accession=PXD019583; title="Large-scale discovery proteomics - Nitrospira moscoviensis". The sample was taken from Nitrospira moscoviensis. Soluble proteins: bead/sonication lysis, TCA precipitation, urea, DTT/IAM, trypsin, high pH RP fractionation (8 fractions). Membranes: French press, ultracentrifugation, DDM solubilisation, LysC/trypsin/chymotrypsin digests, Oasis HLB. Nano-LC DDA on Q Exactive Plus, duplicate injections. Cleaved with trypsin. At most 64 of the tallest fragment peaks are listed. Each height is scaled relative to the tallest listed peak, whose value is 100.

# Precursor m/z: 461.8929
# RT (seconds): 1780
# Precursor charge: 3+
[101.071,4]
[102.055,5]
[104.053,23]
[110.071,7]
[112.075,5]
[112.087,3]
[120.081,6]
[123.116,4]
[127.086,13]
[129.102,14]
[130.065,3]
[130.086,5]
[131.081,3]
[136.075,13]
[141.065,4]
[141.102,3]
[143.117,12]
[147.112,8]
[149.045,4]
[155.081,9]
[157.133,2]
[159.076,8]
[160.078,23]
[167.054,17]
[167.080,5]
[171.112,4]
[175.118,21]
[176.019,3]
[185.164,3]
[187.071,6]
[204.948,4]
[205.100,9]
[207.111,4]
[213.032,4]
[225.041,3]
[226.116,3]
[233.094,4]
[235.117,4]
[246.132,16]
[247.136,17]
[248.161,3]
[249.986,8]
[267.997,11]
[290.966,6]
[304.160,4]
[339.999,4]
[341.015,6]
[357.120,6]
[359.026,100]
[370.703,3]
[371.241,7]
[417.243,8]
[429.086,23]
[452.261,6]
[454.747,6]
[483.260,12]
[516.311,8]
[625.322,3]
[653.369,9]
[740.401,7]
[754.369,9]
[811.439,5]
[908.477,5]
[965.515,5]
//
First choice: MTGEGPASHVLER (confident)
Modifications: none
Calculated mass: 1382.6612 Da
Precursor error: -3.2 ppm
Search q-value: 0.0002
Protein match: RDD domain-containing protein (NITMOv2_0867, A0A0K2G9M6)
Protein positions: 1-13
Observed mass: 1382.657 Da
Assignments:
| m/z | ion |
|---|---|
| 175.118 | y1 |
| 304.160 | y2 |
| 417.243 | y3 |
| 516.311 | y4 |
| 653.369 | y5 |
| 740.401 | y6 |
| 370.703 | y6++ |
| 811.439 | y7 |
| 454.747 | y8++ |
| 965.515 | y9 |
| 483.260 | y9++ |
| 233.094 | b2 |
| 205.100 | a2 |
| 226.116 | int GPA |
| 102.055 | E immonium |
| 104.053 | M immonium |
| 110.071 | H immonium |
| 112.087 | R-NH3 immonium |